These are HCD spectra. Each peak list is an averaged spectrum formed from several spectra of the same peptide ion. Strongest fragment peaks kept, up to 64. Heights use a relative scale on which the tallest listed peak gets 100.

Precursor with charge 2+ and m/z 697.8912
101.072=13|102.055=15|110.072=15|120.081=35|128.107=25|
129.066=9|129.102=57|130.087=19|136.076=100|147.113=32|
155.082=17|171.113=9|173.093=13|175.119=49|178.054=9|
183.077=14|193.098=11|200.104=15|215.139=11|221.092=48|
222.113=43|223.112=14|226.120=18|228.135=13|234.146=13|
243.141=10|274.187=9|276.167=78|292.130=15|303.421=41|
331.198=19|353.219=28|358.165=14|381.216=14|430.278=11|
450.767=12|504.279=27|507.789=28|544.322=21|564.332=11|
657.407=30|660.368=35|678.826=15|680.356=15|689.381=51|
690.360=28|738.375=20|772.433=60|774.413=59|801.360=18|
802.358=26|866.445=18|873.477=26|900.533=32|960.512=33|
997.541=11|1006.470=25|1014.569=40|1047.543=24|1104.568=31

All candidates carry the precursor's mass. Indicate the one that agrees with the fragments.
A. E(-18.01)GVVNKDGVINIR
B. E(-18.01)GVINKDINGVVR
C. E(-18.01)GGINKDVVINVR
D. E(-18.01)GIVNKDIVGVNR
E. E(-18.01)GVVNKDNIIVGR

Option B, E(-18.01)GVINKDINGVVR.

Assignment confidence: almost certain
Marked peaks: 175.119 -> y1 | 274.187 -> y2 | 430.278 -> y4 | 544.322 -> y5 | 657.407 -> y6 | 772.433 -> y7 | 900.533 -> y8 | 450.767 -> y8^2 | 1014.569 -> y9 | 507.789 -> y9^2 | 564.332 -> y10^2 | 381.216 -> b4 | 738.375 -> b7 | 997.541 -> y9-NH3 | 1104.568 -> b11-NH3 | 353.219 -> a4 | 689.381 -> prec-NH3^2